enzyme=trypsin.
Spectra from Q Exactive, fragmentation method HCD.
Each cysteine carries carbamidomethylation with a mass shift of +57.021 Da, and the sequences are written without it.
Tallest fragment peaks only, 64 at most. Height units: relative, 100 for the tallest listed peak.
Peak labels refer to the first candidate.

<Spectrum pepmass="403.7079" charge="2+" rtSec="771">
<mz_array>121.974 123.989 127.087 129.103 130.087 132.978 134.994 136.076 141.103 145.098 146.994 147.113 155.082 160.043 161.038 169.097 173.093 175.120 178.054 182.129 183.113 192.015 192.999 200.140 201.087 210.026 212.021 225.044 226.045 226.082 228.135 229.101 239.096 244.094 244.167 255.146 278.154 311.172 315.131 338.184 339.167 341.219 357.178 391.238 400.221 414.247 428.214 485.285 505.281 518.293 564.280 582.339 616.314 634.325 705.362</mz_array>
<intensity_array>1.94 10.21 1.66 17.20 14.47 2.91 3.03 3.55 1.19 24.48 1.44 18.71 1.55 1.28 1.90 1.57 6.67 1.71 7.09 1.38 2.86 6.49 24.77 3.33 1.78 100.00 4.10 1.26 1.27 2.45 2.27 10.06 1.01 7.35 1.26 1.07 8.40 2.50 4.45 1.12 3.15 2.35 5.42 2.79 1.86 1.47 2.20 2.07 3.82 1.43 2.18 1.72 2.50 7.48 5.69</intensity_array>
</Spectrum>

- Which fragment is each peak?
  147.113 → y1
278.154 → y2
391.238 → y3
505.281 → y4
634.325 → y5
705.362 → y6
173.093 → b2
129.103 → y1-H2O
130.087 → y1-NH3
616.314 → y5-H2O
155.082 → b2-H2O
145.098 → a2
315.131 → int. AEN
339.167 → int. ENL-H2O
357.178 → int. ENL
428.214 → int. AENL

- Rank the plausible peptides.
  TAENLMK
Reliability: secure

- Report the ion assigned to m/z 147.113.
  Ion: y1. m/z: 147.113. Corresponds to the last residue (K), charge 1+.

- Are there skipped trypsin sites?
  No site was missed.

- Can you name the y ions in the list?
  y1, y2, y3, y4, y5 and y6.

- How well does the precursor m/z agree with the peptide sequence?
  The mass error is +1.1 ppm, as the calculated m/z is 403.7075.